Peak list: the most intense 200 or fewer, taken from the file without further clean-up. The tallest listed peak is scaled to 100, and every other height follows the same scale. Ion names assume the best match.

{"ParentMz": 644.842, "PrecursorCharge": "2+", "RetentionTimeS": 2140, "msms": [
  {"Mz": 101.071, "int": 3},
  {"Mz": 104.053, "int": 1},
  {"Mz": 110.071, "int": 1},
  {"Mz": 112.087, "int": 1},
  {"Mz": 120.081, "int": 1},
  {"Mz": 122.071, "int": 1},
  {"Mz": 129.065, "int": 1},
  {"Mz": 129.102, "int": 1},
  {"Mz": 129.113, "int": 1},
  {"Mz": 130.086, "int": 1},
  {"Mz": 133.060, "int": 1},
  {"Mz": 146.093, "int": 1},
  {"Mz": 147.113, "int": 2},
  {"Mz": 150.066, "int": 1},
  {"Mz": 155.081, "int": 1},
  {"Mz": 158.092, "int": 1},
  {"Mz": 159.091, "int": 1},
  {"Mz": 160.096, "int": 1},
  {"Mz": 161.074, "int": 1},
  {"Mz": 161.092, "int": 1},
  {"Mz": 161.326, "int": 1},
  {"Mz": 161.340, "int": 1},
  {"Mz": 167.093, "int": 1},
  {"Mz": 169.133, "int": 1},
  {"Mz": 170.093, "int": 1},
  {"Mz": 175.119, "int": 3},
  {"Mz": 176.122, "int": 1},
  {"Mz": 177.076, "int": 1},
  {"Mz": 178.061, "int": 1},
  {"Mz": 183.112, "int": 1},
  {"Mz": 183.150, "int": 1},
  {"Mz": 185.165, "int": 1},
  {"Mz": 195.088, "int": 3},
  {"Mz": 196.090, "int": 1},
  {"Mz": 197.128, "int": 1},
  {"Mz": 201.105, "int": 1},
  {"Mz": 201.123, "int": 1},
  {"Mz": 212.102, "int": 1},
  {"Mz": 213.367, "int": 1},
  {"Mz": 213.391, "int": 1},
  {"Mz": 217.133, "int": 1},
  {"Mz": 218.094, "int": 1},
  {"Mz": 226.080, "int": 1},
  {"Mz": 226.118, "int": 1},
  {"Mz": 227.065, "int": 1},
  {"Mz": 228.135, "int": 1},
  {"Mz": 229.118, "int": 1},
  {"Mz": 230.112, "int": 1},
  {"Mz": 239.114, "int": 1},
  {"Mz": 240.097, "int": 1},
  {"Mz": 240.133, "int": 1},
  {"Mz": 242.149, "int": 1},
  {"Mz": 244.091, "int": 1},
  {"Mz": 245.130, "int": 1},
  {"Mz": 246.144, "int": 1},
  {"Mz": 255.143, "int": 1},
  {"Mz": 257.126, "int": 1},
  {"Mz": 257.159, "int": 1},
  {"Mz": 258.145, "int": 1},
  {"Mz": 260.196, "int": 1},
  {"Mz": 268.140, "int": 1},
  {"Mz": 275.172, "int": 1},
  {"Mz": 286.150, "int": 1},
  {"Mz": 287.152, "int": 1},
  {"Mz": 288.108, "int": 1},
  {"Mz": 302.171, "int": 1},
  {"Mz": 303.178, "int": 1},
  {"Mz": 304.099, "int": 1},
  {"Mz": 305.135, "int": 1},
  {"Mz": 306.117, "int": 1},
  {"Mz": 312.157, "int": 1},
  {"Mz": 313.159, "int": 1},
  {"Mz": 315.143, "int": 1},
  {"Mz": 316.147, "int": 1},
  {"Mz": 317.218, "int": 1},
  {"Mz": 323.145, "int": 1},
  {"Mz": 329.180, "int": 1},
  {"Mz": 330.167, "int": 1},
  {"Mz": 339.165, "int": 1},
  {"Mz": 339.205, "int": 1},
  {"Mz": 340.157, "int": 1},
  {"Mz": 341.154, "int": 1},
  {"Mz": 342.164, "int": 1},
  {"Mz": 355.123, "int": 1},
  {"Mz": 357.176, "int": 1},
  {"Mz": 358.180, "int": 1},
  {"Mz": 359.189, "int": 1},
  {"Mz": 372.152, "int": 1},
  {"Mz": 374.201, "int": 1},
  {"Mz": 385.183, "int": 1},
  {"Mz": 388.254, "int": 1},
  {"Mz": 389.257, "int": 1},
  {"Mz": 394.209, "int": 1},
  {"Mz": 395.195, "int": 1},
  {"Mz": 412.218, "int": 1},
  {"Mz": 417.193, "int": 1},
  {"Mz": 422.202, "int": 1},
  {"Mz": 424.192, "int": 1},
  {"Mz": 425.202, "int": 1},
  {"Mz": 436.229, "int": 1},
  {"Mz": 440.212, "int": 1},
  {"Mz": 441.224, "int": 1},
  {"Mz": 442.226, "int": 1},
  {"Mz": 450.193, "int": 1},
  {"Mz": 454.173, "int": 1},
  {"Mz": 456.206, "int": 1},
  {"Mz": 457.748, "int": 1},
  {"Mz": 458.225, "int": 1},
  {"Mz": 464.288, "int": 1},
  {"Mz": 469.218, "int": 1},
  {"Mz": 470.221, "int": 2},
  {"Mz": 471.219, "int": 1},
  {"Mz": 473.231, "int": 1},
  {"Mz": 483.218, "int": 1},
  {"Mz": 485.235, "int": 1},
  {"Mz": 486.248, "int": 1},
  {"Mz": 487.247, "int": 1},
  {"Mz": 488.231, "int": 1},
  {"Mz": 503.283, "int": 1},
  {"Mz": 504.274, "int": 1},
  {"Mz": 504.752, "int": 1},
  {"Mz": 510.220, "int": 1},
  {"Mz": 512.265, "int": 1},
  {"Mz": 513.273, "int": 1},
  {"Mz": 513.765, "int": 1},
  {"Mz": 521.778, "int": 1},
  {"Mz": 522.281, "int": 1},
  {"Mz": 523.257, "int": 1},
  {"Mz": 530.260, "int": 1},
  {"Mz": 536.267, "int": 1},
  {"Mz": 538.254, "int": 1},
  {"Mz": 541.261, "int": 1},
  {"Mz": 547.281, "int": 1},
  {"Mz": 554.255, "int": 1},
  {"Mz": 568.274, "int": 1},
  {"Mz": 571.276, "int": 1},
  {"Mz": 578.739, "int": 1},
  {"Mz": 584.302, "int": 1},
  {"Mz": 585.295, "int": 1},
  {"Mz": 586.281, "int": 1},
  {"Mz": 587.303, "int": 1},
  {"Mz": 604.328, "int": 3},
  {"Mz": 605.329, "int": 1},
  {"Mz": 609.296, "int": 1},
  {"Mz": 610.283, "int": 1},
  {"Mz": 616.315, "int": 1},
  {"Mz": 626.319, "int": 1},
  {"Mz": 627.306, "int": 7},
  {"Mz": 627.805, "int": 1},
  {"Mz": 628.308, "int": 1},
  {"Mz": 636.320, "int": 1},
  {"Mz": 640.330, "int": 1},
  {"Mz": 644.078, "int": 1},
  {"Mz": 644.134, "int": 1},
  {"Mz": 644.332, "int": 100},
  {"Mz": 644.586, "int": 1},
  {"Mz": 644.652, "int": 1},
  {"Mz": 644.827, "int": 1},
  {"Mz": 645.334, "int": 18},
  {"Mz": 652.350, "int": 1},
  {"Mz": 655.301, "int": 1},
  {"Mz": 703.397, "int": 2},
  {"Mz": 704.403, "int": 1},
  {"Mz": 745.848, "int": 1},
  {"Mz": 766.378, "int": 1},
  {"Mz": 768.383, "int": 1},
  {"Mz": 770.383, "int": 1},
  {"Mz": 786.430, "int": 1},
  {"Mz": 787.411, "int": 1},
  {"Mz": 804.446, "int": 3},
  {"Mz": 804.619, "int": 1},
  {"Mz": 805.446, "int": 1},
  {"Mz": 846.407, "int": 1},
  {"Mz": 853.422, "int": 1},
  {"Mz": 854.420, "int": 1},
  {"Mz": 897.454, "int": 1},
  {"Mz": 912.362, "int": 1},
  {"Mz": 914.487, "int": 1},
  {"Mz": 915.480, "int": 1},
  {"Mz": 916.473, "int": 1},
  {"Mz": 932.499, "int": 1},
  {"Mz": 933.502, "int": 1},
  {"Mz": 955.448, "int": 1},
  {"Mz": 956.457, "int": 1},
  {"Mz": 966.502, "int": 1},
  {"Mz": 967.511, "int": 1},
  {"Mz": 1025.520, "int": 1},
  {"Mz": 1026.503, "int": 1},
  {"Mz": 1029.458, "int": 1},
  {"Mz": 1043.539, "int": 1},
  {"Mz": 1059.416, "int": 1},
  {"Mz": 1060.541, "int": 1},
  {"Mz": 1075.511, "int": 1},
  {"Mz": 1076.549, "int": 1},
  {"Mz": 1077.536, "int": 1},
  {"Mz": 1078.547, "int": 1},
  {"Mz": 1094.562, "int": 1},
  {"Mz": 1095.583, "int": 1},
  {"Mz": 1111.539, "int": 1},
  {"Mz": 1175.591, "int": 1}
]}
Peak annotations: 147.113 = y1, 275.172 = y2, 388.254 = y3, 503.283 = y4, 604.328 = y5, 703.397 = y6, 804.446 = y7, 932.499 = y8, 1175.591 = y10, 229.118 = b2, 357.176 = b3, 485.235 = b4, 586.281 = b5, 129.102 = y1-H2O, 130.086 = y1-NH3, 257.159 = y2-H2O, 258.145 = y2-NH3, 587.303 = y5-NH3, 786.430 = y7-H2O, 787.411 = y7-NH3, 394.209 = y7-NH3²⁺, 914.487 = y8-H2O, 915.480 = y8-NH3, 457.748 = y8-H2O²⁺, 1043.539 = y9-NH3, 521.778 = y9-H2O²⁺, 339.165 = b3-H2O, 568.274 = b5-H2O, 768.383 = b7-H2O, 201.123 = a2, 329.180 = a3, 302.171 = internal-TVT, 312.157 = internal-TDL-H2O, 316.147 = internal-VTD, 330.167 = internal-TDL, 372.152 = internal-DQQ, 458.225 = internal-TDLQ, 101.071 = Imm-Q, 358.180 = b3+i, 389.257 = y3+i, 522.281 = y9-H2O²⁺+i, 605.329 = y5+i, 704.403 = y6+i, 805.446 = y7+i, 933.502 = y8+i
Match: LDQQTVTDLQK
Conf.: almost certain
Could also be: none
Mods: none
Chemical formula: C54H93N15O21
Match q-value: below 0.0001
Observed mass: 1287.669 Da
Residues whose order the peaks leave open: none
Likely interfering peptide: GHQLSNGMFGIK (2+), giving 195.088 = b2, 260.196 = y2, 317.218 = y3, 323.145 = b3, 436.229 = b4, 464.288 = y4, 652.350 = y6, 853.422 = y8, 966.502 = y9, 1029.458 = b10, 1094.562 = y10

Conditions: The material is from Maribacter sp. MAR_2009_72. The sample: strain: MAR_2009_72 (DSM 29384); material: cells; medium: HaHa_100V with 0.3 g/L casamino acids; treatment: galactose; dose: 2 g/L; time: harvest at OD600 0.25. Digest: trypsin. Fragmentation: HCD; instrument: Q Exactive HF.